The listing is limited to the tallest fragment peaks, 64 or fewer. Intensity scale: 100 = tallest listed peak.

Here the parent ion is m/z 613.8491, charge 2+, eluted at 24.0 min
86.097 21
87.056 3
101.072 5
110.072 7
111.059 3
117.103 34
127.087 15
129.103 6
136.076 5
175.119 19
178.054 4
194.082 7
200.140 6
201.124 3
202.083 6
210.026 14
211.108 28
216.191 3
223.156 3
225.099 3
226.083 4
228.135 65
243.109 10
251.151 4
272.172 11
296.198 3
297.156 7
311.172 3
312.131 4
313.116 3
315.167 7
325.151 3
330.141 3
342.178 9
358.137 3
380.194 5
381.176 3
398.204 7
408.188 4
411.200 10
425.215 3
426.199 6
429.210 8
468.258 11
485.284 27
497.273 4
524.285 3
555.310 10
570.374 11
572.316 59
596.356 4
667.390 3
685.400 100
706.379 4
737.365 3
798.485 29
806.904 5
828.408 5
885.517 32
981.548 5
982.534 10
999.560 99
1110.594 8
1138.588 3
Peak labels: 175.119 (y1), 485.284 (y4), 572.316 (y5), 685.400 (y6), 798.485 (y7), 885.517 (y8), 999.560 (y9), 228.135 (b2), 342.178 (b3), 429.210 (b4), 468.258 (y4-NH3), 667.390 (y6-H2O), 981.548 (y9-H2O), 982.534 (y9-NH3), 1110.594 (y10-NH3), 555.310 (y10-H2O++), 211.108 (b2-NH3), 325.151 (b3-NH3), 411.200 (b4-H2O), 524.285 (b5-H2O), 200.140 (a2), 201.124 (int(SI)), 202.083 (int(NS)), 243.109 (int(QN)), 297.156 (int(NSI-H2O)), 311.172 (int(PNV)), 312.131 (int(QNS-H2O)), 315.167 (int(NSI)), 330.141 (int(QNS)), 398.204 (int(SPNV)), 86.097 (immonium L/I), 87.056 (immonium N), 101.072 (immonium Q)
Call: VQNSILSPNVR (prob. 0.99)
Mods: none; Chemical formula: C52H91N17O17; Intensity explained: 77%; Bonds covered: 7 of 10; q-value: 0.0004; Stretches of unproven order: V1-Q2, P8-V10

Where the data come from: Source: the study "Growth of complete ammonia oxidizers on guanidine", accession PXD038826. Sample origin: Candidatus Nitrospira inopinata. The protease used was trypsin. Precursors were fragmented using HCD; instrument: Q Exactive HF.